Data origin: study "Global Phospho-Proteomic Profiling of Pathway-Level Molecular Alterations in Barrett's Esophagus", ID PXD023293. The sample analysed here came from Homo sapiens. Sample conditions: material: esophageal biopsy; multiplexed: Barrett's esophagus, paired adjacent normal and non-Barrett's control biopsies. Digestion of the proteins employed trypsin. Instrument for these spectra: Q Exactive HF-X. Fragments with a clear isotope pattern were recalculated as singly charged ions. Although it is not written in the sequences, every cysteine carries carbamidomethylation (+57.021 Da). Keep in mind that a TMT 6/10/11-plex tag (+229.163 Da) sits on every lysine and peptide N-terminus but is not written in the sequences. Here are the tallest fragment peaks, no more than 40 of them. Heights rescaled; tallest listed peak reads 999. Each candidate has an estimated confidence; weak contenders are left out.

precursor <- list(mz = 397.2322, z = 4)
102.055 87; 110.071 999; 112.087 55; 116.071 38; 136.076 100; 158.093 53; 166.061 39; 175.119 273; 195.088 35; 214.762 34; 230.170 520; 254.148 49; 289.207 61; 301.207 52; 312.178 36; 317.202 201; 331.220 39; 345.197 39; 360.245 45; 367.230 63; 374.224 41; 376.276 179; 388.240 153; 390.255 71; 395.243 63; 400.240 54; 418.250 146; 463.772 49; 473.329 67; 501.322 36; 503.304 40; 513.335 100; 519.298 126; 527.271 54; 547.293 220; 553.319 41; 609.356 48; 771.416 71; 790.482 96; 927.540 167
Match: STEIHEQKR
Match confidence: 99%
Runners-up: none found
Molecular formula: C62[13C]8H118N18[15N]2O21
Error: +0.5 ppm
Intensity explained: 64%
Protein match: Mucin-like protein 3 (MUCL3, Q3MIW9)
Residues: 77-85
Organism: Homo sapiens
Precursor neutral mass: 1584.900 Da
Residues the ladder does not order: E6-K8
What each peak is:
102.055 87 "E immonium"; 110.071 999 "H immonium"; 112.087 55 "R-NH3 immonium"; 116.071 38 "?"; 136.076 100 "?"; 158.093 53 "y1-NH3"; 166.061 39 "?"; 175.119 273 "y1"; 195.088 35 "?"; 214.762 34 "?"; 230.170 520 "intact tag"; 254.148 49 "?"; 289.207 61 "a1"; 301.207 52 "?"; 312.178 36 "?"; 317.202 201 "b1"; 331.220 39 "?"; 345.197 39 "?"; 360.245 45 "?"; 367.230 63 "?"; 374.224 41 "?"; 376.276 179 "?"; 388.240 153 "?"; 390.255 71 "a2"; 395.243 63 "y4²⁺"; 400.240 54 "b2-H2O"; 418.250 146 "b2"; 463.772 49 "y5²⁺"; 473.329 67 "?"; 501.322 36 "?"; 503.304 40 "?"; 513.335 100 "?"; 519.298 126 "a3"; 527.271 54 "?"; 547.293 220 "b3"; 553.319 41 "?"; 609.356 48 "?"; 771.416 71 "?"; 790.482 96 "?"; 927.540 167 "?"